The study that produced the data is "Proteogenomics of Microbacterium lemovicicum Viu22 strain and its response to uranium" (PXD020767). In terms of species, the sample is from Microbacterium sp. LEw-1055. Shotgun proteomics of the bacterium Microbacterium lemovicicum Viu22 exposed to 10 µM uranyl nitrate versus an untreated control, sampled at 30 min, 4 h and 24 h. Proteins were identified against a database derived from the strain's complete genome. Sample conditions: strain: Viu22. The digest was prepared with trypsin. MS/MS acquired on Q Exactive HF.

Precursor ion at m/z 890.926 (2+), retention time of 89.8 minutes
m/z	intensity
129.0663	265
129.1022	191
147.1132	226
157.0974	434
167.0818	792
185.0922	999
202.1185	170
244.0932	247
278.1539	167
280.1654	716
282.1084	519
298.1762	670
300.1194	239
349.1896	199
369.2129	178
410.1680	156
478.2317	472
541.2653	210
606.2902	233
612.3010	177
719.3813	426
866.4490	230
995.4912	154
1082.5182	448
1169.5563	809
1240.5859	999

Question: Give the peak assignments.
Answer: 147.1132 is y1; 278.1539 is y2; 349.1896 is y3; 478.2317 is y4; 606.2902 is y5; 719.3813 is y6; 866.4490 is y7; 995.4912 is y8; 1082.5182 is y9; 1169.5563 is y10; 1240.5859 is y11; 129.0663 is b2; 244.0932 is b3; 541.2653 is b6; 612.3010 is b7; 129.1022 is y1-H2O; 410.1680 is b5-H2O; 157.0974 is int PS-CO; 167.0818 is int PS-H2O; 185.0922 is int PS; 280.1654 is int PSL-H2O; 282.1084 is int DPS-H2O; 298.1762 is int PSL; 300.1194 is int DPS; 369.2129 is int PSLA

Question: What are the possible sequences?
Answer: GADPSLASSEFLQEAMK [near certain, 99%]

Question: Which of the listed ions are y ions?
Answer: y1, y2, y3, y4, y5, y6, y7, y8, y9, y10 and y11.

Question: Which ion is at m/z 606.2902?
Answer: m/z 606.2902: y5, the last 5 residues (QEAMK), charge 1+.

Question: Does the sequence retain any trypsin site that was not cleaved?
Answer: None were missed.

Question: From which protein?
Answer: Alpha-glucoside ABC transporter substrate-binding protein (aglE, A0A4Y3QSK2, Microbacterium testaceum), residues 374 to 390.